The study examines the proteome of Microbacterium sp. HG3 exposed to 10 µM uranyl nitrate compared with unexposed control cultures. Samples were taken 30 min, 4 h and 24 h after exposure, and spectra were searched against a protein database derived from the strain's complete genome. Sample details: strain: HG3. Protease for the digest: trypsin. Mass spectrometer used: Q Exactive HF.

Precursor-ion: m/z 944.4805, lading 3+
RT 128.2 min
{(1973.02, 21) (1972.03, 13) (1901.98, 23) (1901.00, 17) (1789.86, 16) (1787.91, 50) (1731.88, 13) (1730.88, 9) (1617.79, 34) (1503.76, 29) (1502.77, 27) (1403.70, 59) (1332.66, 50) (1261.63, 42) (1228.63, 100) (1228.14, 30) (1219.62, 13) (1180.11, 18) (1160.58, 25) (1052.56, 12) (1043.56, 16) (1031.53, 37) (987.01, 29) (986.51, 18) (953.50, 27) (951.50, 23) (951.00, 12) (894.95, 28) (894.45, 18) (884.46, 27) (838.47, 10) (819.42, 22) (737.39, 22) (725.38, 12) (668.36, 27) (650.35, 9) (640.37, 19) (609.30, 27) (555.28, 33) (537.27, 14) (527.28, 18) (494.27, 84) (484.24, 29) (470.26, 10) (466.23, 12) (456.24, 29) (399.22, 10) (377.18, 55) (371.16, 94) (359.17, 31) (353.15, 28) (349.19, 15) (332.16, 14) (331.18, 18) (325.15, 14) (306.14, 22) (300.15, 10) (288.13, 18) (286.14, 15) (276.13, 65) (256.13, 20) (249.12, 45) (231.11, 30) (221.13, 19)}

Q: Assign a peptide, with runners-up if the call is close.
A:
#1 AGFTPGTDIALGLDVAATEFFKDGVYR (confidence 0.99)

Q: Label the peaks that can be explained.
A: y4 (494.27) | y5 (609.30) | y6 (737.39) | y7 (884.46) | y8 (1031.53) | y9 (1160.58) | y10 (1261.63) | y11 (1332.66) | y12 (1403.70) | y13 (1502.77) | y14 (1617.79) | y15 (1730.88) | y16 (1787.91) | y16²⁺ (894.45) | y17 (1901.00) | y17²⁺ (951.00) | y18 (1972.03) | y18²⁺ (986.51) | b3 (276.13) | b4 (377.18) | y23-NH3²⁺ (1219.62) | b4-H2O (359.17) | a4 (349.19) | internal FT-CO (221.13) | internal FT-H2O (231.11) | internal FT (249.12) | internal TPG (256.13) | internal GLD (286.14) | internal GFT-H2O (288.13) | internal DIA (300.15) | internal GFT (306.14) | internal PGTD (371.16) | internal LGLD (399.22) | internal PGTDI (484.24) | internal PGTDIA (555.28) | y16²⁺ iso1 (894.95) | y17²⁺ iso1 (951.50) | y18²⁺ iso1 (987.01) | y13 iso1 (1503.76) | y15 iso1 (1731.88) | y18 iso1 (1973.02)

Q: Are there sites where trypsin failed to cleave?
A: The enzyme failed to cut after K22, giving a count of 1.

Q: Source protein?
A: Phosphopyruvate hydratase (eno, A0ACD4B373, Microbacterium maritypicum), residues 229 to 255.